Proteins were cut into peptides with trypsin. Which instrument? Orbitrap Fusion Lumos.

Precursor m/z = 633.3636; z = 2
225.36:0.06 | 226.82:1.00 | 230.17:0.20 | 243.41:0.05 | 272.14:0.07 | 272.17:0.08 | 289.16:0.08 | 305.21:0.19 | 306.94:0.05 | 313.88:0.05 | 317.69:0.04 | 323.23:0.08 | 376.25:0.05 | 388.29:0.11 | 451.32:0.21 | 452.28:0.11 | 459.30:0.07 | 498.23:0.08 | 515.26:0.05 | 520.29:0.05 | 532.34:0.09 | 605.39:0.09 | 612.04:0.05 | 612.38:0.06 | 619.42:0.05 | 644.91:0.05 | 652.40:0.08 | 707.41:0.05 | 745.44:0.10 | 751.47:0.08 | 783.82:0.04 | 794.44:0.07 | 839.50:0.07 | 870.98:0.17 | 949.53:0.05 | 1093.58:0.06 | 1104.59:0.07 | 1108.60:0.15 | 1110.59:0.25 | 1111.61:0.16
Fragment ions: {"y2": 289.16, "y4": 515.26, "b1": 452.28, "b3": 652.40, "b4": 751.47, "y2-NH3": 272.14, "y4-NH3": 498.23, "whole tag": 305.21}
Rank 1: (+304.21)-FISVPENR [fairly confident, 90%]
Precursor error: +2.1 ppm; Bonds covered: 4 of 7; Measured neutral mass: 1264.713 Da; Stretches of unproven order: I2-S3, P5-E6, N7-R8